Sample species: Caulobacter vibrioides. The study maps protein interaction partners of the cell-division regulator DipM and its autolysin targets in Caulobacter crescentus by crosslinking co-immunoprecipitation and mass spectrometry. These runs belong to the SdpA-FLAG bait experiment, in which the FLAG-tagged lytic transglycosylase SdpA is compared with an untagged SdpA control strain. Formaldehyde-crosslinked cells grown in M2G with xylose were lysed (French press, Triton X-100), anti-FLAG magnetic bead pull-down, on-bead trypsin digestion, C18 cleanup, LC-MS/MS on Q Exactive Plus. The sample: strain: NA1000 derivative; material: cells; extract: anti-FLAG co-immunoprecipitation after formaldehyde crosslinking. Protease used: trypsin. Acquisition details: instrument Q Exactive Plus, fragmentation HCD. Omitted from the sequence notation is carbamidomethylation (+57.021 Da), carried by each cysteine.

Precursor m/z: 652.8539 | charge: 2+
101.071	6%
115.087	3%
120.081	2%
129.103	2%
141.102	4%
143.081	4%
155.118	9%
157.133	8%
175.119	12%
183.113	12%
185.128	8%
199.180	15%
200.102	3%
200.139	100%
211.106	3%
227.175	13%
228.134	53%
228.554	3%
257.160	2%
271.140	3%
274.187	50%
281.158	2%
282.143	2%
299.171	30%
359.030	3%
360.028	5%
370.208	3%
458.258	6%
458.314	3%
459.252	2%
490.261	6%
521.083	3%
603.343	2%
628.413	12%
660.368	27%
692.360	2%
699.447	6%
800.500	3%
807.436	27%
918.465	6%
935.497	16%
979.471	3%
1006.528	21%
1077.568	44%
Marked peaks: {"immonium Q": 101.071, "int AA-CO": 115.087, "immonium F": 120.081, "int AA": 143.081, "int IA-CO": 157.133, "y1": 175.119, "int IA": 185.128, "int AQ": 200.102, "a2": 200.139, "b2-NH3": 211.106, "b2": 228.134, "y2-NH3": 257.160, "int AAQ": 271.140, "y2": 274.187, "b3-H2O": 281.158, "b3-NH3": 282.143, "b3": 299.171, "b4": 370.208, "y4": 490.261, "y5": 603.343, "y6": 660.368, "y7": 807.436, "y8-NH3": 918.465, "y8": 935.497, "y9": 1006.528, "y10": 1077.568}
Best candidate: NIAAQFGLTDVR [99%]
Modifications: none | Elemental formula: C57H93N17O18 | Calculated monoisotopic mass: 1303.6884 Da | Precursor error: +3.7 ppm | Matched intensity: 81% | Cleavages seen: 9 of 11 | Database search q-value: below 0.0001 | From protein: Adenosine 5'-phosphosulfate reductase (cysH, A0A0H3C7B1) | Species: Caulobacter vibrioides